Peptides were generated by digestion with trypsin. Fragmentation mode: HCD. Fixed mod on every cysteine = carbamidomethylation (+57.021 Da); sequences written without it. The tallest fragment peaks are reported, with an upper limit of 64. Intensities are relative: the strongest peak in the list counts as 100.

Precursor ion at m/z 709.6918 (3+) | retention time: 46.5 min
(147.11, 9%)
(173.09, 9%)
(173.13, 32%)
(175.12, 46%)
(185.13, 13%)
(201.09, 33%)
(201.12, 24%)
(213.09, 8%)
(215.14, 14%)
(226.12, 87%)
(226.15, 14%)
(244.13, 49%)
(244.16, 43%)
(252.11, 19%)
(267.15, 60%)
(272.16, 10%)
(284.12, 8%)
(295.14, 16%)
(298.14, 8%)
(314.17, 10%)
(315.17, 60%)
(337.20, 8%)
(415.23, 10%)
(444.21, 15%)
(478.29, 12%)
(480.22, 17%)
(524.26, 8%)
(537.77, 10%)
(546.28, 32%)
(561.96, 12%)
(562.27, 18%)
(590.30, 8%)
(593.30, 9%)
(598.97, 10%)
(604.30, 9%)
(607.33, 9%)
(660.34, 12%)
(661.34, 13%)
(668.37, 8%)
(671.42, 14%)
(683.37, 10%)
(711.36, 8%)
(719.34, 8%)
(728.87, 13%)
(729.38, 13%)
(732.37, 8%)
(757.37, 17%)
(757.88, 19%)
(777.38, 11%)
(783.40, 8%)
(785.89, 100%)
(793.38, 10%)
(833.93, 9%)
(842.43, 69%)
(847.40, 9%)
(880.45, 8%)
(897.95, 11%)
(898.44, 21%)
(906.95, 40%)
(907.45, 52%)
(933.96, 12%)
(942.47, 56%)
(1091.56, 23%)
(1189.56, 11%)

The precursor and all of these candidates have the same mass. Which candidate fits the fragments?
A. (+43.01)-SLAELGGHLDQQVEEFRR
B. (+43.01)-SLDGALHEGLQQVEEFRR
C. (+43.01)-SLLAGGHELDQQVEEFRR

Chosen: A ((+43.01)-SLAELGGHLDQQVEEFRR). Per candidate, the matched b and y ions number 15 for A, 7 for B and 9 for C.

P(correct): 99%
Assignments:
785.89: y13++
226.12: b2-H2O+
842.43: y14++
315.17: b3+
942.47: y16++
907.45: y15++ isotope
244.13: b2+
175.12: y1+
906.95: y15++
201.09: AE internal
546.28: y8++
1091.56: y8+
898.44: y15-NH3++
757.88: y12++ isotope
252.11: GGH internal
757.37: y12++
444.21: b4+
729.38: y11++ isotope
185.13: LA internal
728.87: y11++
660.34: y10++
478.29: y3+
933.96: y16-NH3++
777.38: y13-NH3++
1189.56: y9-NH3+
897.95: y15-H2O++
314.17: LAE internal
537.77: y8-NH3++
173.09: AE-CO internal
607.33: y4+
590.30: y4-NH3+
719.34: y5-NH3+